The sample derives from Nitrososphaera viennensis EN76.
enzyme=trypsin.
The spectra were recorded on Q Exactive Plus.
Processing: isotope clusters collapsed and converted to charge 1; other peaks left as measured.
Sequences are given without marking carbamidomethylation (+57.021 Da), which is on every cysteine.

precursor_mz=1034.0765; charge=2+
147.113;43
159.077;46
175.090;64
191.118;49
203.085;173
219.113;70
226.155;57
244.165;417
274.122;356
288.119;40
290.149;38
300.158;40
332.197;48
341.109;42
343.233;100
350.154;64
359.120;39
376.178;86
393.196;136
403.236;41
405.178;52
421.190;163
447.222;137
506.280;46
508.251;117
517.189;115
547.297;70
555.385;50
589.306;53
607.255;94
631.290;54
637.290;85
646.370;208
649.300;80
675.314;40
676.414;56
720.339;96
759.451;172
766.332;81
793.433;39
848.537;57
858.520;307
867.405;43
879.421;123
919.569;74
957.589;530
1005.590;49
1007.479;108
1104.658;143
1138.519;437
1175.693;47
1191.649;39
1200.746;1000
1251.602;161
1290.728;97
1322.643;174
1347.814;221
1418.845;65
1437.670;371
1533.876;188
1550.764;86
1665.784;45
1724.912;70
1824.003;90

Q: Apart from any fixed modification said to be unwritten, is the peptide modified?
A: No reportable modification.

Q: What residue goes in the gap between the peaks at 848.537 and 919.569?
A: The spacing of 71.032 matches alanine (A), whose residue mass is 71.037.

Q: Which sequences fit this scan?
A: AMAFLDAFPLAAGHVLVVPK (high, 99%)

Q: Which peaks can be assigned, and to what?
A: y1 at 147.113; y2 at 244.165; y3 at 343.233; y5 at 555.385; y8 at 848.537; y9 at 919.569; y12 at 1200.746; y13 at 1347.814; y14 at 1418.845; y15 at 1533.876; b2 at 203.085; b3 at 274.122; b4 at 421.190; b6 at 649.300; b7 at 720.339; b8 at 867.405; b17 at 1724.912; y2-H2O at 226.155; b6-H2O at 631.290; a2 at 175.090; a4 at 393.196; AF-CO internal at 191.118; AF internal at 219.113; AFL internal at 332.197; MAF internal at 350.154; AFLD internal at 447.222; PLAAGH internal at 547.297